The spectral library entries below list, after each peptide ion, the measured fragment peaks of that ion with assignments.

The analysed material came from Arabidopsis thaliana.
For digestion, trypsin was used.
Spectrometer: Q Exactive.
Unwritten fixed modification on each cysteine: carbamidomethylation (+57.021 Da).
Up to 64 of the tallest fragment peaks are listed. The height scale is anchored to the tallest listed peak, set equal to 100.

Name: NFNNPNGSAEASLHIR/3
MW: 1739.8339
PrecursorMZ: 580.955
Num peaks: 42
376.152 10
425.263 28 y_3+
444.551 18
473.175 5 b_4-NH3+
490.207 6 b_4+
520.780 8 y_10++
538.361 19
560.285 4
570.747 10
577.798 12 y_11++
582.798 7
608.823 7
617.813 32 y_12-NH3++
620.282 13
626.327 100 y_12++
642.847 9
666.326 6
669.825 14
674.839 9 y_13-NH3++
683.849 9
688.854 6
696.424 74 y_6+
714.339 6
725.389 9
734.379 38
740.399 17
762.864 18
769.896 43
807.448 7 y_7-H2O+
813.921 8
819.393 10
825.462 61 y_7+
896.501 63 y_8+
983.536 28 y_9+
1022.538 10 y_10-H2O+
1040.555 85 y_10+
1070.630 7
1119.555 9
1137.570 7 y_11-NH3+
1154.600 59 y_11+
1164.576 13
1251.649 42 y_12+
Reliability: 99%

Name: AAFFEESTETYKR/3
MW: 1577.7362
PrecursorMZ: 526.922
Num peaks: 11
498.248 16 y_8-H2O++
562.757 23
571.773 28 y_9++
645.304 62 y_10++
682.391 85
696.370 14 y_5+
797.420 15 y_6+
840.460 100
884.444 35 y_7+
1013.496 50 y_8+
1142.537 26 y_9+
Reliability: 99%